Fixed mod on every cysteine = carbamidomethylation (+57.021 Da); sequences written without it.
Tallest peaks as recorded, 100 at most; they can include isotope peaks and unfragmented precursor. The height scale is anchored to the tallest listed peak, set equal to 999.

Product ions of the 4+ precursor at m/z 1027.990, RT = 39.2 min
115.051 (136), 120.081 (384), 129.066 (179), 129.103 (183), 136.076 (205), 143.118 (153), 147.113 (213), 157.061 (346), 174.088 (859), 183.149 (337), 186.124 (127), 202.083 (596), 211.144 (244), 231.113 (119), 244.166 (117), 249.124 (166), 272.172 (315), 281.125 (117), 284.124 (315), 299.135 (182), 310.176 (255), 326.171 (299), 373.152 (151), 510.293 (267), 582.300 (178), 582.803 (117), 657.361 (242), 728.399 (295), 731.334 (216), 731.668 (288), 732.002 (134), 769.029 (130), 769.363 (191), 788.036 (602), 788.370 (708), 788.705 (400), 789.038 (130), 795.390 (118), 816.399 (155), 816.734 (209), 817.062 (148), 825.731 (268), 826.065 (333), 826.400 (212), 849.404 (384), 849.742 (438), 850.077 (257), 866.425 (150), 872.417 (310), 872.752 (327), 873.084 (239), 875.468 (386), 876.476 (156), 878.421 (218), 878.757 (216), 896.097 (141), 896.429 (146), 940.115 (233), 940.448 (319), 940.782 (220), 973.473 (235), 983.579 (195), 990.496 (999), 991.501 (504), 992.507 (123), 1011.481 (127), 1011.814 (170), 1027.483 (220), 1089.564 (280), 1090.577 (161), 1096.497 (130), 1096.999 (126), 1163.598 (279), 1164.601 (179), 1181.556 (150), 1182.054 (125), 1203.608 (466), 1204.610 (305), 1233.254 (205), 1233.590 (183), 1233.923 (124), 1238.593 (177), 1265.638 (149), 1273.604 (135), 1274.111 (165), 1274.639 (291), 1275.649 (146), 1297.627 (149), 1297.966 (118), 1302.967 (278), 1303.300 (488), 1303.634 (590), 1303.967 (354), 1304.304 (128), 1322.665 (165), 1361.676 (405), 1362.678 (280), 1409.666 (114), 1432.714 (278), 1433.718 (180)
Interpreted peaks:
120.081 imm(F)
129.103 y1-H2O
136.076 imm(Y)
147.113 y1
174.088 a2
183.149 PL-CO internal
202.083 b2
211.144 PL internal
281.125 b3-H2O
299.135 b3
310.176 y2
326.171 PLD internal
510.293 y4
657.361 y5
728.399 y6
875.468 y7
876.476 y7 M+1
973.473 y8-NH3
990.496 y8
991.501 y8 M+1
992.507 y8 M+2
1089.564 y9
1203.608 y10
1204.610 y10 M+1
1274.639 y11
1275.649 y11 M+1
1361.676 y12
1362.678 y12 M+1
1432.714 y13
1433.718 y13 M+1
Call: NSPLDEEN[+0.9840]LTQENQDRGTHVDLGLASANVDFAFSLYK
Est. probability: 30%
Lower-ranked matches: NSPLDEENLTQEN[+0.9840]QDRGTHVDLGLASANVDFAFSLYK (confidence 25%); NSPLDEENLTQ[+0.9840]ENQDRGTHVDLGLASANVDFAFSLYK (confidence 15%); NSPLDEENLTQENQ[+0.9840]DRGTHVDLGLASANVDFAFSLYK (confidence 15%)
Localization is not certain.
Taxon: Homo sapiens
Observed mass: 4107.931 Da

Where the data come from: Sample origin: Homo sapiens. Sample details: material: blood plasma; clinical group: obesity; extract: undepleted plasma digest. Fragmentation was done with HCD.